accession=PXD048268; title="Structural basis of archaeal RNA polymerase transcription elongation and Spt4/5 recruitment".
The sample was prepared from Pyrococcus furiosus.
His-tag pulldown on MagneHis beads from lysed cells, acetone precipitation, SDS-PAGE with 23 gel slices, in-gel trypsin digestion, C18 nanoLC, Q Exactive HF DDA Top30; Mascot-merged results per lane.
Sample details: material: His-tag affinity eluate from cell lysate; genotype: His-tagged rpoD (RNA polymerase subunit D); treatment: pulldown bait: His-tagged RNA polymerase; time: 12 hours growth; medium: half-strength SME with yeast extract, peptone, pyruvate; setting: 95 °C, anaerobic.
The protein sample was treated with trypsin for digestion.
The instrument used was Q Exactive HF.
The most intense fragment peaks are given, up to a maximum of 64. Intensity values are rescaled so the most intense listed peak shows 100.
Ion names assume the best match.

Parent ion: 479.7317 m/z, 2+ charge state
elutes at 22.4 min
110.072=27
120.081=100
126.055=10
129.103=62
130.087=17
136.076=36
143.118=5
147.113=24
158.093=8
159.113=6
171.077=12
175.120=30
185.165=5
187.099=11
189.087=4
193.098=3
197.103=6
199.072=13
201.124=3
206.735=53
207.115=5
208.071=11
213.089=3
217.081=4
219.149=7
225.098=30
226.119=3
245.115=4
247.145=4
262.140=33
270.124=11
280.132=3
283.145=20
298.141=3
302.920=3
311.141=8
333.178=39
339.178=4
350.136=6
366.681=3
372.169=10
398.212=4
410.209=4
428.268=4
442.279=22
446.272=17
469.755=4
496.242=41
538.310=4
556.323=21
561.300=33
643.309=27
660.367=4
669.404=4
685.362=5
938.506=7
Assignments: [(120.08, "immonium F"), (129.10, "y1-H2O"), (496.24, "y4"), (333.18, "y3"), (136.08, "immonium Y"), (262.14, "y2"), (643.31, "y5"), (147.11, "y1"), (283.15, "internal-FY-CO"), (130.09, "y1-NH3"), (199.07, "b2-H2O"), (311.14, "internal-FY"), (219.15, "internal-VF-CO"), (350.14, "internal-YAD"), (189.09, "a2"), (217.08, "b2"), (247.15, "internal-VF"), (410.21, "internal-VFY"), (245.12, "y2-NH3"), (298.14, "b3-H2O")]
Leading candidate: ESVFYADK
Probability correct: 99%
Mods: none
Theoretical neutral mass: 957.4444 Da
Mass error: +4.7 ppm
Share of listed intensity explained: 54%
Backbone bonds with an ion: 6 of 7
Taxon: Pyrococcus furiosus
Observed mass: 957.449 Da
Residues whose order the peaks leave open: E1-S2